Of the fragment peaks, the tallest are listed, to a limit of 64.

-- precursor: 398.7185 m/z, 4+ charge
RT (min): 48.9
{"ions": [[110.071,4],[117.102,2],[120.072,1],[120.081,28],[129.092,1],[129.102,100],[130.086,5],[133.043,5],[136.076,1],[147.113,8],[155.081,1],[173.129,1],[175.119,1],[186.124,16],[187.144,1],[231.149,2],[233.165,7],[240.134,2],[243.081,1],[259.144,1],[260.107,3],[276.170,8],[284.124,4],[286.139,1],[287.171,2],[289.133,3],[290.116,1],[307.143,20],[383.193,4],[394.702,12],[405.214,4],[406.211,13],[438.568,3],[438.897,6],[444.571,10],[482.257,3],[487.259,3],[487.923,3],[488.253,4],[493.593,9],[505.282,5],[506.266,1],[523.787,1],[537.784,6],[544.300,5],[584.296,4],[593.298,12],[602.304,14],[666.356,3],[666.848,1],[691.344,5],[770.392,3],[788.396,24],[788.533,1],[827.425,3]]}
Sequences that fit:
  LFKETGKPGEVVC[+57.0215]K	high, 99%
Modifications: carbamidomethylation on C13 | Molecular formula: C71H118N18O21S | Mass error: +0.6 ppm | Intensity explained: 88% | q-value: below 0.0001 | Protein's organism: Nematostella vectensis | Precursor neutral mass: 1590.845 Da
Peak annotations: 120.08 immonium F, 129.10 y1-H2O, 130.09 y1-NH3, 133.04 immonium C(cam), 147.11 y1, 155.08 PG internal, 186.12 b3-H2O^2, 233.17 a2, 260.11 VC[+57.0215] internal, 276.17 FK internal, 284.12 PGE internal, 286.14 GEV internal, 287.17 TGK internal, 289.13 y2-H2O, 290.12 y2-NH3, 307.14 y2, 383.19 PGEV internal, 394.70 y7^2, 405.21 FKE internal, 406.21 y3, 444.57 y12^3, 482.26 PGEVV internal, 487.26 y9^2, 488.25 y4-NH3, 493.59 y13^3, 505.28 y4, 537.78 y10^2, 593.30 y11-H2O^2, 602.30 y11^2, 666.36 y12^2, 691.34 y6, 770.39 y7-H2O, 788.40 y7

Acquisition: The sample derives from Nematostella vectensis. Digestion of the proteins employed trypsin. Instrument used: Q Exactive. Fragmentation used: HCD.